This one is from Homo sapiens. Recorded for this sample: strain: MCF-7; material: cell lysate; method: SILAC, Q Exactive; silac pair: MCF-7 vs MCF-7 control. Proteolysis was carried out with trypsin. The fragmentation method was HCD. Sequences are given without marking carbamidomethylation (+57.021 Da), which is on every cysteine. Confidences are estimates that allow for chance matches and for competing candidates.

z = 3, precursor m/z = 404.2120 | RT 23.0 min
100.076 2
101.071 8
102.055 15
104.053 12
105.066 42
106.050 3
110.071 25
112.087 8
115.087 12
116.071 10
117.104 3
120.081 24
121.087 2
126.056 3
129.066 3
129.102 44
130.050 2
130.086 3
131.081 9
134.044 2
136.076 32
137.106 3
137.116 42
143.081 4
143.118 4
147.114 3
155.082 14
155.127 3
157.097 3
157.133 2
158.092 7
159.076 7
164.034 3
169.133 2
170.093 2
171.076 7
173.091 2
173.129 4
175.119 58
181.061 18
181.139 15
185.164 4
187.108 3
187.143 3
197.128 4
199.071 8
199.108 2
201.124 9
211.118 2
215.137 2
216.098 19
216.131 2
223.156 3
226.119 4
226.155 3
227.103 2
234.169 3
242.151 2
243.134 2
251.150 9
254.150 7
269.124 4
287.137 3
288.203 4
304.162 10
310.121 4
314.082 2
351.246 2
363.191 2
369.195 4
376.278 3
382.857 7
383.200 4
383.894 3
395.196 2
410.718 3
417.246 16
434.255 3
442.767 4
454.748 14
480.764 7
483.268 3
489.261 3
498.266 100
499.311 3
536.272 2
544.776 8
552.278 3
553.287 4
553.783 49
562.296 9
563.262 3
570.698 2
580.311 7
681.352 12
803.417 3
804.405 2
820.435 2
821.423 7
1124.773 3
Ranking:
* SQSARTYLER - 99%
Modifications: none
Molecular formula: C50H83N17O18
Mass error: +3.3 ppm
Share of listed intensity explained: 43%
Backbone bonds with an ion: 8 of 9
Protein: Proteasome subunit alpha type-1 (PSMA1, P25786)
Protein's organism: Homo sapiens
Measured neutral mass: 1209.614 Da
Assignments:
y1	175.119
y2	304.162
y3	417.246
y4	580.311
y5	681.352
y7^2	454.748
y8^2	498.266
y9^2	562.296
b2	216.098
y1-17	158.092
y2-17	287.137
y6-17	820.435
y6-17^2	410.718
y8-18^2	489.261
y9-18^2	553.287
y9-17^2	553.783
b2-17	199.071
imm(Q)	101.071
imm(E)	102.055
imm(R-17)	112.087
imm(Y)	136.076